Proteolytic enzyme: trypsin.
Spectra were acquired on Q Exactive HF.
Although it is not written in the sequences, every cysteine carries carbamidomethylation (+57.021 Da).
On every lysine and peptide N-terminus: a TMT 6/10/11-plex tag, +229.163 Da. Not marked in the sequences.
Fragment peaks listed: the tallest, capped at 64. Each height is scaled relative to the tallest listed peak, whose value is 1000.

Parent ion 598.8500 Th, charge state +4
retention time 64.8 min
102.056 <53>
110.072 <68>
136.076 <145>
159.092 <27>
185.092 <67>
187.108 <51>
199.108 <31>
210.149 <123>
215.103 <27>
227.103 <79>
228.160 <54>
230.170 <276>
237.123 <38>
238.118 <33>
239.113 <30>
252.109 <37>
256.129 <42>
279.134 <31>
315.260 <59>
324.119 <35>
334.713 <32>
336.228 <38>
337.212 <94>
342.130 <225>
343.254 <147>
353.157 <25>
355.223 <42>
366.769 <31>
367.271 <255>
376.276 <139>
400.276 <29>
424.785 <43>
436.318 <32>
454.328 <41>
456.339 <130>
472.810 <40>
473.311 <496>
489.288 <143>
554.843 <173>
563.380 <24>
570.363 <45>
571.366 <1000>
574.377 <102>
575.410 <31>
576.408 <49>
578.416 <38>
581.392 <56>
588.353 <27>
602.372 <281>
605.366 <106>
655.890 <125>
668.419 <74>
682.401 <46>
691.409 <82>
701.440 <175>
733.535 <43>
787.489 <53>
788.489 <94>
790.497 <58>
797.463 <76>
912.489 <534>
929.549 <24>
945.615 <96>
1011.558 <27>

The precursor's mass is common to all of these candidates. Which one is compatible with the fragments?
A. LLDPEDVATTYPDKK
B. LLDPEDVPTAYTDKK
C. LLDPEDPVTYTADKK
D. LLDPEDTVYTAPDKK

Answer A: LLDPEDVATTYPDKK.

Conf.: secure
Marked peaks: 376.276 y(1) +K, 733.535 y(2) +K, 367.271 y(2)^2, 424.785 y(3)^2 +D, 945.615 y(4) +P, 473.311 y(4)^2, 554.843 y(5)^2 +Y, 605.366 y(6)^2 +T, 655.890 y(7)^2 +T, 691.409 y(8)^2 +A, 343.254 b(1) +L, 456.339 b(2) +L, 571.366 b(3) +D, 668.419 b(4) +P, 797.463 b(5) +E, 912.489 b(6) +D, 1011.558 b(7) +V, 682.401 y(8)-H2O^2, 315.260 a(1), 187.108 DV-CO internal, 199.108 PE-CO internal, 215.103 DV internal, 227.103 PE internal, 324.119 DPE-H2O internal, 342.130 DPE internal, 102.056 E immonium, 136.076 Y immonium, 230.170 tag ion